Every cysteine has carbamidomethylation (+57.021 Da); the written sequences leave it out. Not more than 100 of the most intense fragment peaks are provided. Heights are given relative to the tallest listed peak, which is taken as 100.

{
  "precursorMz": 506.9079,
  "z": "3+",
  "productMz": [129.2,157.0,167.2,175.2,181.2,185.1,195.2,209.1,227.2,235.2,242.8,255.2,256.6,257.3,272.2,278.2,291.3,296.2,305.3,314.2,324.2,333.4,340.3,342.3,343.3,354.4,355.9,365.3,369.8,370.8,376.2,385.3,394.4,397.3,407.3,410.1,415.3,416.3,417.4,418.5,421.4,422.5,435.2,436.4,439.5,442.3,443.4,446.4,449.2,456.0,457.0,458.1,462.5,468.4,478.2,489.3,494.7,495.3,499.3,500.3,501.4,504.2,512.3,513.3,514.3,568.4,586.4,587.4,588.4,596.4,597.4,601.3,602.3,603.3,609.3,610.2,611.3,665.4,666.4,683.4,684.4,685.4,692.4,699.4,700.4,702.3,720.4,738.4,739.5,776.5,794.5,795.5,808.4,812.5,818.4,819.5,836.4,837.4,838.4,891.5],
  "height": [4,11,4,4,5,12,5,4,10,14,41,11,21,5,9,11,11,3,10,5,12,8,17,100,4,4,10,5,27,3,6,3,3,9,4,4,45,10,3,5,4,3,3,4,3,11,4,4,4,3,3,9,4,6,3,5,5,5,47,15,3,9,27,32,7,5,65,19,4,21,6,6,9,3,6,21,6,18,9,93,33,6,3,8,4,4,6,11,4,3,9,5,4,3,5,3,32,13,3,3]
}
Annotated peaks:
y1 175.2
b2 235.2
y2-NH3 255.2
y2 272.2
b6-H3PO4^2 305.3
b3-H2O 314.2
y7-H2O^2 333.4
y7^2 342.3
b7-H3PO4^2 369.8
y3 385.3
b4-H3PO4 415.3
b4-H3PO4 isotope 416.3
y4 442.3
y4 isotope 443.4
y5 499.3
y5 isotope 500.3
y10^2 504.2
b5-H3PO4 512.3
b4 513.3
b4 isotope 514.3
y6 586.4
y6 isotope 587.4
b6-H3PO4 609.3
b5 610.2
b5 isotope 611.3
y7-H2O 665.4
y7-H2O isotope 666.4
y7 683.4
y7 isotope 684.4
b7-H3PO4 738.4
b7-H3PO4 isotope 739.5
y8-H2O 794.5
y8 812.5
b7-H2O 818.4
b7-H2O isotope 819.5
b7 836.4
b7 isotope 837.4
ID: HPPT(+79.97)PPEPSGGLPR
Match confidence: 0.99
Elemental formula: C64H100N19O22P
Explained intensity: 65%
Protein's organism: Homo sapiens
Measured neutral mass: 1517.702 Da
Order taken from the database: H1-P2, P3-T4

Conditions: Derived from Homo sapiens. Sample details: material: fresh frozen brain tissue; clinical group: normal brain. Spectrometer: Orbitrap Fusion Lumos. Expect fragment mass errors of up to 0.5 m/z.